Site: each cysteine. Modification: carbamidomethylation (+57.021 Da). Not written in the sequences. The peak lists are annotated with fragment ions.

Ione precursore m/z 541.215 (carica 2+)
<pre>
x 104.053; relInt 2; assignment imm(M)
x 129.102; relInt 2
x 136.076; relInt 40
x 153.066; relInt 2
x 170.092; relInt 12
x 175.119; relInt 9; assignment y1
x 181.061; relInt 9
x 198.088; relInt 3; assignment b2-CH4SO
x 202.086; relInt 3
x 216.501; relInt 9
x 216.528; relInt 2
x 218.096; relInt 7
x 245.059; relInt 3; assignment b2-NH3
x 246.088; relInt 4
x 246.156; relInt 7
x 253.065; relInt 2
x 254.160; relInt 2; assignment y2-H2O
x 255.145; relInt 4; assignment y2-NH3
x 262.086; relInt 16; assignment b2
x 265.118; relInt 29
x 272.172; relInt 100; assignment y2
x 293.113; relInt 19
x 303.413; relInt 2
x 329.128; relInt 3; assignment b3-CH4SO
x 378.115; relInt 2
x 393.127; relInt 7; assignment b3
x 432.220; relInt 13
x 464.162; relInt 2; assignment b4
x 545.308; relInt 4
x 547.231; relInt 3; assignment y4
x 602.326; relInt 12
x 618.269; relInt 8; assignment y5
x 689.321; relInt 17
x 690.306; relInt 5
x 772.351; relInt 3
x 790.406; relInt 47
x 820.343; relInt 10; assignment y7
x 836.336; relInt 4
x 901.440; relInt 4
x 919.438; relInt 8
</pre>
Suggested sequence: NM(+15.99)MAACDPR, 98%
Intensity explained: 39%; Cleavages seen: 6 of 8; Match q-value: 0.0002; Stretches of unproven order: N1-M2, C6-D7
Likely also present: YETSGIGEAR (2+), giving 246.156 (y2), 293.113 (b2), 432.220 (y4), 545.308 (y5), 602.326 (y6), 790.406 (y8)

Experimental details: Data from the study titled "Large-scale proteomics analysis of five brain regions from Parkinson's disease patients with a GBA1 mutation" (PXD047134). The sample was prepared from Homo sapiens. Experimental condition: material: brain tissue; clinical group: idiopathic Parkinson's disease. Protease used: trypsin. Tandem mass spectra were obtained on Q Exactive HF by means of HCD fragmentation.